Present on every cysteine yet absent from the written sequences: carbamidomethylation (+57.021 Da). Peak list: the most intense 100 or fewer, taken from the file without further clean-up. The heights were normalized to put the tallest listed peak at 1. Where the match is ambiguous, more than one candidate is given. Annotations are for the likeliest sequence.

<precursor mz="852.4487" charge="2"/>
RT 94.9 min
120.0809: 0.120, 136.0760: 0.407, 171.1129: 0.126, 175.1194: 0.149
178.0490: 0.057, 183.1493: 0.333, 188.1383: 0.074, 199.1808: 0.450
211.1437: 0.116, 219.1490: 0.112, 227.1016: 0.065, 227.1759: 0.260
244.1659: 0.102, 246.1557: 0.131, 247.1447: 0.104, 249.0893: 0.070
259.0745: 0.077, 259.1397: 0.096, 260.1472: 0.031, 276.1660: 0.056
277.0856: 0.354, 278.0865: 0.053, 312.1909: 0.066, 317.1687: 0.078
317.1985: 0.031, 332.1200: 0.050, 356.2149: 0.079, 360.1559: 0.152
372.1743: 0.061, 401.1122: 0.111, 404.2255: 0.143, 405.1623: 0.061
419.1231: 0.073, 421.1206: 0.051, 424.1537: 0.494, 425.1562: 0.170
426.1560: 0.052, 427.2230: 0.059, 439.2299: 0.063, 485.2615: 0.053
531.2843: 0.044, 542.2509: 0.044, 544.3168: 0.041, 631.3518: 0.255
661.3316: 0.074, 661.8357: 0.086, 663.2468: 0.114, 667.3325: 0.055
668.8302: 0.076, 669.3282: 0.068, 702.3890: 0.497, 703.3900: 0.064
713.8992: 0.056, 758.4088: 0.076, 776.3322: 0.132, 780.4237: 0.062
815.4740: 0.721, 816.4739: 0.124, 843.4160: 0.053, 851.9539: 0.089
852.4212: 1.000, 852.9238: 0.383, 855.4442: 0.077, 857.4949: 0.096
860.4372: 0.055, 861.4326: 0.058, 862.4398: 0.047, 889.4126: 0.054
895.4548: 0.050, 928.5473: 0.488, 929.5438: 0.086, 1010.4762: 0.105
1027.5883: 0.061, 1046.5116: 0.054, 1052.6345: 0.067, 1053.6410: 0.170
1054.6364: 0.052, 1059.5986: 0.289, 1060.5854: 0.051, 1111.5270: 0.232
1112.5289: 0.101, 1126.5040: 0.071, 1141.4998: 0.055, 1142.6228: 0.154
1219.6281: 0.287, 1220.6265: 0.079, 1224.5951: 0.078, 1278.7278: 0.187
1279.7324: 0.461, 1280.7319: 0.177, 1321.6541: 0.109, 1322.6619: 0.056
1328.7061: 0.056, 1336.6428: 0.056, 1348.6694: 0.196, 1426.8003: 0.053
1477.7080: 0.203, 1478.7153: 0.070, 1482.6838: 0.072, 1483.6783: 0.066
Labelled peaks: 175.1194 = y1; 199.1808 = a2; 227.1759 = b2; 246.1557 = y2; 356.2149 = b3; 372.1743 = int IEE; 401.1122 = int EEC-H2O; 404.2255 = y4; 405.1623 = int CMI; 419.1231 = int EEC; 421.1206 = int ECM; 485.2615 = b4; 631.3518 = y6; 702.3890 = y7; 703.3900 = y7 iso1; 776.3322 = b6; 815.4740 = y8; 816.4739 = y8 iso1; 889.4126 = b7; 928.5473 = y9; 929.5438 = y9 iso1; 1059.5986 = y10; 1219.6281 = y11; 1220.6265 = y11 iso1; 1348.6694 = y12; 1477.7080 = y13; 1478.7153 = y13 iso1
Sequence: LIEECMILANISAAR, probability 99%
Modified residues: only the fixed ones | Chemical formula: C72H126N20O23S2 | Calculated mass: 1702.8746 Da | Precursor mass error: +4.8 ppm | Intensity explained: 37% | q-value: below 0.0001 | Neutral mass: 1702.883 Da

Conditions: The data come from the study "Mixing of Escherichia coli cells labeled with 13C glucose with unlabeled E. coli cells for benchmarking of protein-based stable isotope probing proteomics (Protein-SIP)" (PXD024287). The biological source of the sample is Escherichia coli. The sample: strain: K-12; material: cell pellet; medium: M9 minimal medium with glucose. enzyme=trypsin. Spectra were recorded on Q Exactive Plus using HCD fragmentation.